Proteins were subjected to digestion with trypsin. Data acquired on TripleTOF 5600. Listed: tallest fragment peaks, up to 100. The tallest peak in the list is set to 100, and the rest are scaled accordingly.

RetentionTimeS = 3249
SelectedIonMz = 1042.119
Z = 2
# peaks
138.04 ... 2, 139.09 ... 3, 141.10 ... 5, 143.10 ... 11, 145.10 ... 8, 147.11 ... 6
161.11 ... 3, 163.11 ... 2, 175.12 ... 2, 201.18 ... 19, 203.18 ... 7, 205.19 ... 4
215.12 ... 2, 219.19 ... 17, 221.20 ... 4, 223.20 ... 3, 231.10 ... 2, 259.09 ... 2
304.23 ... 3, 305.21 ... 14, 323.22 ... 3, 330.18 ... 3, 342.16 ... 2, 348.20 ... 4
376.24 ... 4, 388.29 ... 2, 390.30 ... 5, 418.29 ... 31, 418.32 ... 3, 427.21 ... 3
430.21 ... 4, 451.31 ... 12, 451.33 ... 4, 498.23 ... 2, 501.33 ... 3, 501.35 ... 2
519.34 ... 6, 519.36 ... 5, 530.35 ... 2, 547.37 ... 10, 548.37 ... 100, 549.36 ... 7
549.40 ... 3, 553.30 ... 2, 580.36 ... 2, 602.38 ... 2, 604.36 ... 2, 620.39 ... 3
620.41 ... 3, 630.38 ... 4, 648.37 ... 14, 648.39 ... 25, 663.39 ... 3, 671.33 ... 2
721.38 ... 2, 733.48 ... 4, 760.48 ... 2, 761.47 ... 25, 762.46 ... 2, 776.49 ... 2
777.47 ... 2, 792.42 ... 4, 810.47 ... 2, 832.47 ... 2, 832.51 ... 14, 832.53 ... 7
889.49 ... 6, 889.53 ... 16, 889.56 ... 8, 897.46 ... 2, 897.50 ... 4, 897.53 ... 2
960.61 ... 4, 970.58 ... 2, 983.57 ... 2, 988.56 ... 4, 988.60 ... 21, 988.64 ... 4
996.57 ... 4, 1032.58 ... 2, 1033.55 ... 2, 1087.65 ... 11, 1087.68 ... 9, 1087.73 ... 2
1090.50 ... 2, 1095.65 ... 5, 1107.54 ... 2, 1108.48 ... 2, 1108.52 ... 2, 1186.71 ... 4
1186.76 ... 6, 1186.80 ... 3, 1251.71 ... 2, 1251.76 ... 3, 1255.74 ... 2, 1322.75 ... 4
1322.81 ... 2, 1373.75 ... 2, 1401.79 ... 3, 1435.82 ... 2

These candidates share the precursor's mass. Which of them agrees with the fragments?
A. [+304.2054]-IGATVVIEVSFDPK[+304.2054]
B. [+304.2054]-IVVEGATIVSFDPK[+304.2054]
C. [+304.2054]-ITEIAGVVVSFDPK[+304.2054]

Choice C ([+304.2054]-ITEIAGVVVSFDPK[+304.2054]). b and y ions matched in the spectrum: 9 for A, 9 for B and 19 for C.

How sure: 0.99
Ions assigned: 451.31: y1 +K[+304.2054], 548.37: y2 +P, 663.39: y3 +D, 810.47: y4 +F, 897.50: y5 +S, 996.57: y6 +V, 1095.65: y7 +V, 1251.71: y9 +GV, 1322.75: y10 +A, 1435.82: y11 +I, 418.29: b1 +[+304.2054]-I, 519.34: b2 +T, 648.39: b3 +E, 761.47: b4 +I, 832.51: b5 +A, 889.53: b6 +G, 988.60: b7 +V, 1087.68: b8 +V, 1186.76: b9 +V, 501.33: b2-H2O, 630.38: b3-H2O, 970.58: b7-H2O, 1255.74: b10-H2O, 390.30: a1, 620.39: a3, 960.61: a7, 231.10: int. TE, 305.21: cleaved tag